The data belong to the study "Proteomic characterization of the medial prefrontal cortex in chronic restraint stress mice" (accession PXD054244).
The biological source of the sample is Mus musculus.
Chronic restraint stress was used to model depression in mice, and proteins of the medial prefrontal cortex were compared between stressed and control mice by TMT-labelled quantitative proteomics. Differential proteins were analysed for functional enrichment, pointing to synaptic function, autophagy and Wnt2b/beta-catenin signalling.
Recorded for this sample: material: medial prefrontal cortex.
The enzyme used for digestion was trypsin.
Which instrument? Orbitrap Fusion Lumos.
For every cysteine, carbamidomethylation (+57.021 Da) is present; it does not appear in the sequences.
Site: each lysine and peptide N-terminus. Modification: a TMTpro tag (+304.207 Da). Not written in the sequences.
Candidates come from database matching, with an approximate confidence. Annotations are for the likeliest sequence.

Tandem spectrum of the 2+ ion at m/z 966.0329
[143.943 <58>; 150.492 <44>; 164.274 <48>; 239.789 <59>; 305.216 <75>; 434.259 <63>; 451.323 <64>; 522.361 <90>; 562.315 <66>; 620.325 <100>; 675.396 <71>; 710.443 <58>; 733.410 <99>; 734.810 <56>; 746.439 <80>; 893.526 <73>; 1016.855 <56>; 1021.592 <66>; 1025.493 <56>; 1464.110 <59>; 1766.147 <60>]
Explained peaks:
451.323,y1
522.361,y2
434.259,b1
562.315,b2
675.396,b3
746.439,b4
620.325,y8-NH3 2+
305.216,cleaved tag
Ranked matches:
1) EQLAFQMEQAK (confidence 99%)
Elemental formula: C73[13C]14H141N17[15N]4O25S
Precursor mass error: +1.7 ppm
Backbone bonds with an ion: 6 of 10
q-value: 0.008
Protein match: Huntingtin-interacting protein 1-related protein (Hip1r, Q9JKY5)
Residues: 490-500
Organism: Mus musculus
Neutral mass: 1930.051 Da
Residues the ladder does not order: F5-Q9